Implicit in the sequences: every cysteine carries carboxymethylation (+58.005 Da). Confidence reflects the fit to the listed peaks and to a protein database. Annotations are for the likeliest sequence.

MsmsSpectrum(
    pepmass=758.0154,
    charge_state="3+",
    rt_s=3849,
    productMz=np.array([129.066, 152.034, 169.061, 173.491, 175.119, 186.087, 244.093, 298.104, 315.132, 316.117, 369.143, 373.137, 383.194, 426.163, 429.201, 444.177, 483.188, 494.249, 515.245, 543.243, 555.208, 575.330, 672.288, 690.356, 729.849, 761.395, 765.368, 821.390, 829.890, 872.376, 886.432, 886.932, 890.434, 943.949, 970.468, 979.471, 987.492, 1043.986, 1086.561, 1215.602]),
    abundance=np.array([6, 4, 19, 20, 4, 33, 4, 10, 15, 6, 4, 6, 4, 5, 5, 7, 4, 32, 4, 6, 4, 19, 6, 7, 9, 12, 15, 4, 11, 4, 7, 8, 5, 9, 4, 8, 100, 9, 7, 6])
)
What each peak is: 175.119 -> y1 +R, 575.330 -> y6, 690.356 -> y7 +N(deam), 761.395 -> y8 +A, 890.434 -> y9 +E, 987.492 -> y10 +P, 494.249 -> y10(2+), 1086.561 -> y11 +V, 1215.602 -> y12 +E, 729.849 -> y15(2+) +GGE, 765.368 -> y16(2+) +A, 829.890 -> y17(2+) +E, 886.432 -> y18(2+) +L, 943.949 -> y19(2+) +D, 979.471 -> y20(2+) +A, 1043.986 -> y21(2+) +E, 186.087 -> b2 +GQ, 315.132 -> b3 +E, 970.468 -> y10-NH3, 169.061 -> b2-NH3, 298.104 -> b3-NH3, 369.143 -> b4-NH3, 483.188 -> b5-H2O, 129.066 -> internal AG, 244.093 -> internal GGE, 316.117 -> internal EAD, 373.137 -> internal GGEE, 429.201 -> internal EADL, 444.177 -> internal QEAD, 886.932 -> y18(2+) iso1
Candidate peptides: {"GQEADLEAGGEEVPEAN(deam)GSAGKR": "secure"}
Modifications: deamidation on N17
Calculated monoisotopic mass: 2271.0251 Da
Error: -0.3 ppm
Backbone bonds with an ion: 15 of 22
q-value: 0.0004
Source protein: Cell growth-regulating nucleolar protein (LYAR, Q9NX58)
Protein positions: 226-248
Taxon: Homo sapiens

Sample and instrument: The sample was taken from Homo sapiens. Sample details: material: immortalized podocytes, streptavidin pulldown; treatment: BioID bait Rac1; genotype: nucleotide-free mutant. The protease used was trypsin. Spectrometer: Orbitrap Fusion.